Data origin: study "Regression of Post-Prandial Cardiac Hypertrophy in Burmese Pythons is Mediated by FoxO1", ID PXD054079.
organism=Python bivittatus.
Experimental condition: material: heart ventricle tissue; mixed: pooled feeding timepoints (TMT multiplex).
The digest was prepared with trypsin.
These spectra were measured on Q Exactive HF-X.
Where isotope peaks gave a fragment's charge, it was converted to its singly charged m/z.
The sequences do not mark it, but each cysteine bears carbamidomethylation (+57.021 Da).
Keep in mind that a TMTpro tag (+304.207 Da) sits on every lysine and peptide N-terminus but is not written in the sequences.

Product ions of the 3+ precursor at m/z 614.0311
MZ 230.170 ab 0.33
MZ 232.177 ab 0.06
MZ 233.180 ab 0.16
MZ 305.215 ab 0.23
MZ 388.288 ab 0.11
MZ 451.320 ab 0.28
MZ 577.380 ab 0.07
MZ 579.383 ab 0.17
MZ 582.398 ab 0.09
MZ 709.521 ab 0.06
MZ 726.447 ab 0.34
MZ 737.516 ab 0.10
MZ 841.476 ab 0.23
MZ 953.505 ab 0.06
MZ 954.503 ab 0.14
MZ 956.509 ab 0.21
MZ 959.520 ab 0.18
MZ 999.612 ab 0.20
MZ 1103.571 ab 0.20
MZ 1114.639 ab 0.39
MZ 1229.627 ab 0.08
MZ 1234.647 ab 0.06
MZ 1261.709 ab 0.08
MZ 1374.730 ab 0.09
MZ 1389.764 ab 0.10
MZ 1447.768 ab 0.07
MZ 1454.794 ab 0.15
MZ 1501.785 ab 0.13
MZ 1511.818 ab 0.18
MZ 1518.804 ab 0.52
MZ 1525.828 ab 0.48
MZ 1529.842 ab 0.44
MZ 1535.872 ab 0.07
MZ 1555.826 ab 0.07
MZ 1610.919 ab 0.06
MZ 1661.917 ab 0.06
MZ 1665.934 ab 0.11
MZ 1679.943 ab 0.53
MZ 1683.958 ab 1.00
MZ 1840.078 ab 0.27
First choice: KFDDFQK - 99%
Mods: only the fixed ones
Elemental formula: C67[13C]21H137N13[15N]6O22
Calculated mass: 1839.0712 Da
Share of listed intensity explained: 35%
Bonds covered: 6 of 6
Taxon: Python bivittatus
Stretches of unproven order: none
Peak annotations:
305.215: whole tag
451.320: y1
579.383: y2
709.521: a1
726.447: y3
737.516: b1
841.476: y4
956.509: y5
999.612: b3
1103.571: y6
1114.639: b4
1261.709: b5
1389.764: b6
1840.078: precursor